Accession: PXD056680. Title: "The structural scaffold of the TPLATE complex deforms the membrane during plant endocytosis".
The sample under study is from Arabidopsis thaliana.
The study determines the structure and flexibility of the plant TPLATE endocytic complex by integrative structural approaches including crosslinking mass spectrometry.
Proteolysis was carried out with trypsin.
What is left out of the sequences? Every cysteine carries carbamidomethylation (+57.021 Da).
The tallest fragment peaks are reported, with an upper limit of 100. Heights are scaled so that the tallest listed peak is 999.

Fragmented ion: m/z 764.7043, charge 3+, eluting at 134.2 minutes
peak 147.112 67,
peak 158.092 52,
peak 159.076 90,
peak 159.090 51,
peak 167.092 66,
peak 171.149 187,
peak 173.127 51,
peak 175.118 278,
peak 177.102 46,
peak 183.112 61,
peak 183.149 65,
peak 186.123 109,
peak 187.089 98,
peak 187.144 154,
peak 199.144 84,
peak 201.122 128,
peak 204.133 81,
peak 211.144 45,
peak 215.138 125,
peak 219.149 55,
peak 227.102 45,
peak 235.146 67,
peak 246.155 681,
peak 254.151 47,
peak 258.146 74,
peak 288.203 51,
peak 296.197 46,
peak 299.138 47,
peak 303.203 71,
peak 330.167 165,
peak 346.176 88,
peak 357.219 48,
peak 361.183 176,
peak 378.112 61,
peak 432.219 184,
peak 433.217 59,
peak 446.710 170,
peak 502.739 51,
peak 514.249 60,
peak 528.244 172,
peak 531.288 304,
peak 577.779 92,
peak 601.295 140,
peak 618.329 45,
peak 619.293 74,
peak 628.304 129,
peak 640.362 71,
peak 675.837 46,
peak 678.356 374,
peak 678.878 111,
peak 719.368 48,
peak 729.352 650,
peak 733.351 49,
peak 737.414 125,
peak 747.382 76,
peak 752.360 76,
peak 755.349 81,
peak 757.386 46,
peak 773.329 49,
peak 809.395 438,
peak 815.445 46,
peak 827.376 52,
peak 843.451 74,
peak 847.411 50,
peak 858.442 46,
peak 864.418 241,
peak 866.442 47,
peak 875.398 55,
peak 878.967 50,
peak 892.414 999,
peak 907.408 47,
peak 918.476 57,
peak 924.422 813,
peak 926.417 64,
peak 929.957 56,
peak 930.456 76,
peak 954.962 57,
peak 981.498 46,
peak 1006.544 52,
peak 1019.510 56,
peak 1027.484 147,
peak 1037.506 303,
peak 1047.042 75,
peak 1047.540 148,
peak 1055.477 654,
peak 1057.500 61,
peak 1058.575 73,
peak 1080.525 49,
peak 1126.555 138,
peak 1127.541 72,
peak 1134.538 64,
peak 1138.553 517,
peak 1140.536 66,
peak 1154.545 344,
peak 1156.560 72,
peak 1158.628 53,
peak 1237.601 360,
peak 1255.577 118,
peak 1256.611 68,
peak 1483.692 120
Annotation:
| m/z | ion |
|---|---|
| 175.118 | y1 +R |
| 246.155 | y2 +A |
| 361.183 | y3 +D |
| 432.219 | y4 +A |
| 531.288 | y5 +V |
| 678.356 | y6 +F |
| 809.395 | y7 +M |
| 924.422 | y8 +D |
| 1037.506 | y9 +L |
| 1138.553 | y10 +T |
| 601.295 | b5 |
| 729.352 | b6 +Q |
| 892.414 | b7 +Y |
| 446.710 | b7(2+) |
| 1055.477 | b8 +Y |
| 528.244 | b8(2+) |
| 1154.545 | b9 +V |
| 577.779 | b9(2+) |
| 628.304 | b10(2+) +T |
| 1483.692 | b12 +LD |
| 158.092 | y1-NH3 |
| 619.293 | b10-H2O(2+) |
| 675.837 | b11-H2O(2+) |
| 733.351 | b12-H2O(2+) |
| 864.418 | a7 |
| 1027.484 | a8 |
| 1126.555 | a9 |
| 173.127 | internal VT-CO |
| 183.112 | internal VT-H2O |
| 187.144 | internal TL-CO |
| 201.122 | internal VT |
| 215.138 | internal TL |
| 330.167 | internal TLD |
Top candidate: RVESEQYYVTLDMFVADAR
Reliability: 99%
Elemental formula: C101H154N26O33S | Precursor error: +0.8 ppm | Matched intensity: 65% | Bonds covered: 14 of 18 | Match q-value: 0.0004 | Measured neutral mass: 2291.091 Da | Order not fixed by the main ion series: R1-E5